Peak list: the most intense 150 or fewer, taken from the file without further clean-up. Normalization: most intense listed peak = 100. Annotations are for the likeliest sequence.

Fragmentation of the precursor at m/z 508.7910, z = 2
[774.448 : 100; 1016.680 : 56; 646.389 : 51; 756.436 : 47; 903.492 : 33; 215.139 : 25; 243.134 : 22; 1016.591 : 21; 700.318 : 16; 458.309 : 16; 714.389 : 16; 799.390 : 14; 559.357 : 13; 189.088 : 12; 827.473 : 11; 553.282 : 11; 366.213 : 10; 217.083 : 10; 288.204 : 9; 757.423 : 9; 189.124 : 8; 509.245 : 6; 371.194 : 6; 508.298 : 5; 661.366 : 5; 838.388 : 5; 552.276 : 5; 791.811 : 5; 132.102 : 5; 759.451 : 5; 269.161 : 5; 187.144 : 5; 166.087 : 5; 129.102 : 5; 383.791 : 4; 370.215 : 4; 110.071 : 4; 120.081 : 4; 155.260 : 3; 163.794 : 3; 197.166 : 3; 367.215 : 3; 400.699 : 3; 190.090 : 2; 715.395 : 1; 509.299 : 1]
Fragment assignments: 132.102 y1+, 189.088 int. ST, 190.090 int. ST 13C, 215.139 a2+, 243.134 b2+, 288.204 y2+, 371.194 b3+, 458.309 y4+, 559.357 y5+, 646.389 y6+, 756.436 y7-H2O+, 757.423 y7-NH3+, 774.448 y7+, 903.492 y8+
Sequence: IEQSTGIRL
Estimated probability: 0.99
Error: +1.2 ppm
Backbone bonds with an ion: 7 of 8
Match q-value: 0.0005
From protein: Methionine synthase (MTR, Q99707)
Residues: 1195-1203
Species: Homo sapiens
Observed mass: 1015.567 Da

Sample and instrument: Sample origin: Homo sapiens. Experimental condition: material: primary tumor tissue (colon); clinical group: colorectal adenocarcinoma; extract: HLA class I peptides (W6/32 immunoprecipitation). Was there a digestion step? No, the peptides were measured without protease treatment. MS/MS acquired on Orbitrap Ascend.